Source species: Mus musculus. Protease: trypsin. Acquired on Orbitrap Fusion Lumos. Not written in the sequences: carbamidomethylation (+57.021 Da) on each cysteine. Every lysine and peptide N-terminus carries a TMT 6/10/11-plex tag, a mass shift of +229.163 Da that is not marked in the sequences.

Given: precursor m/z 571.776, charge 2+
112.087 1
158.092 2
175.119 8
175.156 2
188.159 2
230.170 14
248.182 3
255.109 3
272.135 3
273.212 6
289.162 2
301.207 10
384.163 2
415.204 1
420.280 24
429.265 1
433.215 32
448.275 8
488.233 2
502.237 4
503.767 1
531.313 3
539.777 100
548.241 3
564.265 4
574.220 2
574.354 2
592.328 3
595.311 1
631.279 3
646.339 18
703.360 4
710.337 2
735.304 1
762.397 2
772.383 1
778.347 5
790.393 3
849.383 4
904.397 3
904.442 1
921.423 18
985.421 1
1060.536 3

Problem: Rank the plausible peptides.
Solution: AFM[+15.9949]DGSNR
Match probability: 0.99

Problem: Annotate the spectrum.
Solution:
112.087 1 immonium R-NH3
158.092 2 y1-NH3
175.119 8 y1
175.156 2 ?
188.159 2 ?
230.170 14 tag ion
248.182 3 ?
255.109 3 ?
272.135 3 y2-NH3
273.212 6 a1
289.162 2 y2
301.207 10 b1
384.163 2 ?
415.204 1 y4-H2O
420.280 24 a2
429.265 1 ?
433.215 32 y4
448.275 8 b2
488.233 2 ?
502.237 4 ?
503.767 1 ?
531.313 3 b3-CH4SO
539.777 100 parent-CH4SO²⁺
548.241 3 y5
564.265 4 ?
574.220 2 ?
574.354 2 ?
592.328 3 ?
595.311 1 b3
631.279 3 y6-CH4SO
646.339 18 b4-CH4SO
703.360 4 b5-CH4SO
710.337 2 b4
735.304 1 ?
762.397 2 ?
772.383 1 ?
778.347 5 y7-CH4SO
790.393 3 b6-CH4SO
849.383 4 ?
904.397 3 ?
904.442 1 b7-CH4SO
921.423 18 ?
985.421 1 ?
1060.536 3 ?

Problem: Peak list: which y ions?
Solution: y1, y2, y4 and y5.

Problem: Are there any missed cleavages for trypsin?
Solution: None.

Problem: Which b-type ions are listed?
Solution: b1, b2, b3 and b4.

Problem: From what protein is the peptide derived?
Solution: Low-density lipoprotein receptor-related protein 2 (Lrp2, A2ARV4), residues 540 to 547.